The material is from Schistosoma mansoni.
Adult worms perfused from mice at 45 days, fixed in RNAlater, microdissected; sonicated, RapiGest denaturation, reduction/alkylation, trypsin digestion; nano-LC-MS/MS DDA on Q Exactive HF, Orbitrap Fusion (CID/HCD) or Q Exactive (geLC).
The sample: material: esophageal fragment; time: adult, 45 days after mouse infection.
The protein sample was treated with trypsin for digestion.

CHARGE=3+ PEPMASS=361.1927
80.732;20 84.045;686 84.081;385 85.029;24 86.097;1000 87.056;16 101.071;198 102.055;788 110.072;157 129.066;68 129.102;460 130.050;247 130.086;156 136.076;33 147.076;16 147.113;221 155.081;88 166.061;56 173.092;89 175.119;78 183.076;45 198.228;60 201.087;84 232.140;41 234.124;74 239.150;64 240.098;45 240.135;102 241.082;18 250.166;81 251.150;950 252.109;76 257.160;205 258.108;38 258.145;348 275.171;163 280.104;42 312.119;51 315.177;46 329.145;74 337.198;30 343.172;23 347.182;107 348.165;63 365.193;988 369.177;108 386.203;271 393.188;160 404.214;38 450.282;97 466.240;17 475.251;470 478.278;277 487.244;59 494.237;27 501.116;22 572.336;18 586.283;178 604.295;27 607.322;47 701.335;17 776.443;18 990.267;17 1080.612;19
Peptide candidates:
1) LHNLEAEQK (prob. 99%)
Mods: none | Molecular formula: C46H76N14O16 | Intensity explained: 84% | Bond coverage: 7 of 8 | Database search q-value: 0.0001 | Stretches of unproven order: L1-H2
Annotated peaks:
86.10,L/I immonium
365.19,b3
251.15,b2
102.06,E immonium
84.05,E-H2O immonium
475.25,y4
129.10,y1-H2O
84.08,K-NH3 immonium
258.15,y2-NH3
478.28,b4
386.20,y3-H2O
147.11,y1
257.16,y2-H2O
101.07,Q immonium
586.28,y5-H2O
275.17,y2
110.07,H immonium
130.09,y1-NH3
347.18,b3-H2O
450.28,a4
173.09,internal EA-CO
201.09,internal EA
252.11,internal HN
329.15,internal AEQ
348.17,b3-NH3
607.32,b5
183.08,internal EA-H2O
240.10,internal EQ-H2O
404.21,y3
258.11,internal EQ
337.20,a3
494.24,internal HNLE
604.30,y5
87.06,N immonium